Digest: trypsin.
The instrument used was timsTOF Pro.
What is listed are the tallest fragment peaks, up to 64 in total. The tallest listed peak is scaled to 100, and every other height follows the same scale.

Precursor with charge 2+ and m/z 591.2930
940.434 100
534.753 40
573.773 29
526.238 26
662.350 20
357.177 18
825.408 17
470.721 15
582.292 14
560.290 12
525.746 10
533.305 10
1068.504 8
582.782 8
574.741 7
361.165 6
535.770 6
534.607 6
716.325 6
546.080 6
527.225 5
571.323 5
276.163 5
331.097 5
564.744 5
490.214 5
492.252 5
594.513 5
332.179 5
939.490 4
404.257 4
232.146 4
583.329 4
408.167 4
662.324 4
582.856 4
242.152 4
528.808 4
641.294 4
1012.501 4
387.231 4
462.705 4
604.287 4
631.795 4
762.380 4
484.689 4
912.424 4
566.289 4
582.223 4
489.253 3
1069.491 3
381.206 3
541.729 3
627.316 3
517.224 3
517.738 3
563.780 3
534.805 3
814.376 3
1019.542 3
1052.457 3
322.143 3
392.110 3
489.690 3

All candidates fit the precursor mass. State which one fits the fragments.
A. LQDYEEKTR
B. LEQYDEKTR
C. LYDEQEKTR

Pick A, LQDYEEKTR. Totals of matched b and y ions: 11 for A, 5 for B and 5 for C.

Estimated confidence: 99%
Fragment annotation: 276.163 -> y2, 404.257 -> y3, 533.305 -> y4, 662.350 -> y5, 825.408 -> y6, 940.434 -> y7, 470.721 -> y7++, 1068.504 -> y8, 534.753 -> y8++, 242.152 -> b2, 357.177 -> b3, 387.231 -> y3-NH3, 525.746 -> y8-H2O++, 526.238 -> y8-NH3++, 582.292 -> precursor-H2O++, 582.782 -> precursor-NH3++